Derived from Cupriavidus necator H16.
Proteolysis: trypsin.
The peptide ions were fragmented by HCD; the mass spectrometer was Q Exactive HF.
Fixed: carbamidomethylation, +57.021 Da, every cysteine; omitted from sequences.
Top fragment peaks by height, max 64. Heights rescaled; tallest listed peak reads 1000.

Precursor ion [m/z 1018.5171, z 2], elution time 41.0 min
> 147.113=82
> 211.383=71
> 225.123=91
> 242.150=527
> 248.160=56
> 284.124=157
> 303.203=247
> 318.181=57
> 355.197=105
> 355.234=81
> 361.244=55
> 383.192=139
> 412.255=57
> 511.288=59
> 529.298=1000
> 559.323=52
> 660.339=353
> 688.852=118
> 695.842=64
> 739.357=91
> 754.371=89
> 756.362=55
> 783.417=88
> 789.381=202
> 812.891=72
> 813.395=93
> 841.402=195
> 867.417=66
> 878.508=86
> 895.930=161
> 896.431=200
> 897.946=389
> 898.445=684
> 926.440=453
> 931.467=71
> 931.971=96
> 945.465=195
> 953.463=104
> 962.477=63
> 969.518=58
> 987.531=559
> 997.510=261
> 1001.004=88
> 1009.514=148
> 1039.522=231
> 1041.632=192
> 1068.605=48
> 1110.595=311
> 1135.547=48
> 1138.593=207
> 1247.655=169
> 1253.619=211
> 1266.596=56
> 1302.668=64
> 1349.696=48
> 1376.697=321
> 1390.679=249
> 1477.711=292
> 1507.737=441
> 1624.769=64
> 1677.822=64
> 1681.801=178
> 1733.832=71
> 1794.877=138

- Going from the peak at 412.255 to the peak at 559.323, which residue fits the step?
  Spacing 147.068 -> phenylalanine (F), residue mass 147.068.

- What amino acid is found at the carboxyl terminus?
  That is lysine (K).

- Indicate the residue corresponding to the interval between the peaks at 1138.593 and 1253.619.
  The spacing comes out at 115.026. That corresponds to aspartate (D), residue mass 115.027.

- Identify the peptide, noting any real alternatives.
  LQLGFSHDVIHEMPEGVK
Assignment confidence: 99%

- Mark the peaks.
  147.113 = y1, 225.123 = b2-17, 242.150 = b2, 284.124 = internal PEG, 303.203 = y3, 318.181 = internal LGF, 355.234 = b3, 383.192 = internal PEGV, 412.255 = b4, 511.288 = y5-18, 529.298 = y5, 559.323 = b5, 660.339 = y6, 688.852 = b12(2+), 695.842 = y12(2+), 739.357 = y13(2+), 754.371 = b13(2+), 783.417 = b7, 789.381 = y7, 812.891 = y14(2+), 813.395 = y14(2+) isotope, 841.402 = y15(2+), 867.417 = b15(2+), 895.930 = b16(2+), 896.431 = b16(2+) isotope, 897.946 = y16(2+), 898.445 = b8, 926.440 = y8, 945.465 = b17(2+), 953.463 = y17-17(2+), 969.518 = a9, 997.510 = b9, 1009.514 = parent-18(2+), 1039.522 = y9, 1110.595 = b10, 1138.593 = y10, 1247.655 = b11, 1253.619 = y11, 1376.697 = b12, 1390.679 = y12, 1477.711 = y13, 1507.737 = b13, 1624.769 = y14, 1681.801 = y15, 1733.832 = b15, 1794.877 = y16